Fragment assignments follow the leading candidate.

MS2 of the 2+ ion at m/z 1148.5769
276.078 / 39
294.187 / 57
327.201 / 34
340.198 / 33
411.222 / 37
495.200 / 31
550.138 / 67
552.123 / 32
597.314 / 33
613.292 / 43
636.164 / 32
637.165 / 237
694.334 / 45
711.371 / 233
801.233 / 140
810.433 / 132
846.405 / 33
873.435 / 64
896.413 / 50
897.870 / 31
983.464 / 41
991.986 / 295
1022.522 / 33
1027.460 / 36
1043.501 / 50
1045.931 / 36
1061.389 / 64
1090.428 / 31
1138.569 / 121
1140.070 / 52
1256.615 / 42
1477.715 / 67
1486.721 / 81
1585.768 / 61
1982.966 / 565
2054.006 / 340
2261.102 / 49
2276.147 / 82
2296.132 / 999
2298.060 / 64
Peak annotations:
ion	m/z
y8	1043.501
y10	1256.615
y13	1585.768
y17	1982.966
y17^2+	991.986
y18	2054.006
b4	411.222
b7	711.371
b8	810.433
y17-17^2+	983.464
b7-17	694.334
b10-18	1022.522
parent	2296.132
What it could be:
  IEAPSNVVETNVEELTNFYK, probability 90%
Mods: none
Calculated monoisotopic mass: 2295.1271 Da
Precursor error: +5.3 ppm
Explained intensity: 64%
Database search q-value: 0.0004
From protein: Pyruvate dehydrogenase E1 component subunit alpha (CHLRE_07g337650v5, A0A2K3DKC3)
Residues: 47-66
Taxon: Chlamydomonas reinhardtii
Precursor neutral mass: 2295.139 Da

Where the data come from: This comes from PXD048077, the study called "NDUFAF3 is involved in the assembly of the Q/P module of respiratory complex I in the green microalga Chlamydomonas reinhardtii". Species of origin: Chlamydomonas reinhardtii. Conditions of this sample: material: purified mitochondria; extract: immunoprecipitation eluate. Digestion enzyme: trypsin. The mass spectrometer was Q Exactive.